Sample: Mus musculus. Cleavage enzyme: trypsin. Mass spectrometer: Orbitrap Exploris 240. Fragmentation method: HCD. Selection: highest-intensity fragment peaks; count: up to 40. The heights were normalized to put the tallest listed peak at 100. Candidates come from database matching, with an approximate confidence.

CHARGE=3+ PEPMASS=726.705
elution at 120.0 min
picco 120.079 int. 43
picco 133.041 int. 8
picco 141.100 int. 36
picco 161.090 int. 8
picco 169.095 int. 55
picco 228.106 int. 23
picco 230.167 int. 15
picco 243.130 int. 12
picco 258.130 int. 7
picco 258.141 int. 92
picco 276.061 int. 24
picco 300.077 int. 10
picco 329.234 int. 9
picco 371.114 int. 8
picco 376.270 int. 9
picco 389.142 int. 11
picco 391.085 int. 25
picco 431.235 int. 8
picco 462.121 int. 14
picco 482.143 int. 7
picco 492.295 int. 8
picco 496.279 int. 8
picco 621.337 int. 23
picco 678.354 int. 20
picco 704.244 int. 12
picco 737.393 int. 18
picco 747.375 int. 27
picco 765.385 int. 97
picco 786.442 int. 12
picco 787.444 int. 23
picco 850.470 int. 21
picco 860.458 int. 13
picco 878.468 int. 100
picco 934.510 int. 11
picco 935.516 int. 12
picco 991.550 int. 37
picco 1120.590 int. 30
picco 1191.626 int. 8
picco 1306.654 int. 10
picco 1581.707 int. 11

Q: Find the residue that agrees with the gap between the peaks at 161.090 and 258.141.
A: The difference is 97.051, which corresponds to proline (P), residue mass 97.053.

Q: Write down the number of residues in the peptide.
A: Peptide length = 18 residues.

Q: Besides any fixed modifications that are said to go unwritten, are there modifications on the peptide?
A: Affirmative: a TMT 6/10/11-plex tag on the N-terminus and carbamidomethylation on C11.

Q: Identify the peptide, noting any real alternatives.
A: (tmt)-VYEGSILEADC(cam)DILIPAA
Confidence in the match: 99%

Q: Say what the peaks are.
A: 133.041 Imm-C(cam) | 141.100 internal-PA-CO | 161.090 y2 | 169.095 internal-PA | 230.167 whole tag | 243.130 internal-LE | 258.141 y3 | 276.061 internal-DC(cam) | 329.234 b1 | 389.142 internal-C(cam)DI | 391.085 internal-DC(cam)D | 462.121 internal-ADC(cam)D | 492.295 b2 | 621.337 b3 | 678.354 b4 | 737.393 a5 | 747.375 b5-H2O | 765.385 b5 | 850.470 a6 | 860.458 b6-H2O | 878.468 b6 | 991.550 b7 | 1120.590 b8 | 1191.626 b9 | 1306.654 b10 | 1581.707 b12

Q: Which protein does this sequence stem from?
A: Glutamate dehydrogenase 1, mitochondrial (Glud1, P26443), residues 366 to 383.

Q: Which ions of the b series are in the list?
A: b1, b2, b3, b4, b5, b6, b7, b8, b9, b10 and b12.